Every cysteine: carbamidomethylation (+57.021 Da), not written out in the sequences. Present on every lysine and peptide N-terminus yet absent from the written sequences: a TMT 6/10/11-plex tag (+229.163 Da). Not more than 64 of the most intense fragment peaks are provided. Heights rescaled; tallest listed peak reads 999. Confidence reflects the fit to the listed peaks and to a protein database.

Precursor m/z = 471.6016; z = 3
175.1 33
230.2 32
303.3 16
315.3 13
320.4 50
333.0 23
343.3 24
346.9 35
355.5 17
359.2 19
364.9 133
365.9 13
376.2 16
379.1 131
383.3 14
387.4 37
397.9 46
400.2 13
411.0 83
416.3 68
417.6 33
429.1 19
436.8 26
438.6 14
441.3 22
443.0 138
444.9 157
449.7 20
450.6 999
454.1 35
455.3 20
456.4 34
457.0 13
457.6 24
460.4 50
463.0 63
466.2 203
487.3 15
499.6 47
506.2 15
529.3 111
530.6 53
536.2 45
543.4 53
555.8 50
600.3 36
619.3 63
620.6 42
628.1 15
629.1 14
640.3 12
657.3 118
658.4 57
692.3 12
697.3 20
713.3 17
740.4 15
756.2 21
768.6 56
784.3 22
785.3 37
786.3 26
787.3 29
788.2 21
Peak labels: y1 +R at 175.1 | y3 +IQ at 416.3 | y4 +I at 529.3 | y5 +Q at 657.3 | y6^2 +H at 397.9 | b3 +EM[Oxidation]L at 619.3 | b4 +H at 756.2 | b4^2 at 379.1 | b5^2 +Q at 443.0 | b7^2 +II at 555.8 | y5+i at 658.4
Candidate sequences: {"EM[Oxidation]LHQIIQR": "confident"}
PTMs: oxidation on M2
Formula: C58[13C]4H106N17[15N]O17S
Theoretical neutral mass: 1411.7809 Da
Matched intensity: 23%
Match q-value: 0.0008
Taxon: Homo sapiens
Measured neutral mass: 1411.783 Da

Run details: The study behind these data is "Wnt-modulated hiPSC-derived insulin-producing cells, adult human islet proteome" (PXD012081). Material from Homo sapiens was analysed. Sample conditions: run type: fraction series; material: hiPSC-derived pancreatic endocrine cells and adult pancreatic islets (mixed in TMT pool); extract: basic pH reversed-phase peptide fraction. Cleavage enzyme: trypsin. For these measurements the instrument was Orbitrap Fusion and fragmentation was done by CID. Fragment masses are of low resolution, good to about 0.5 m/z.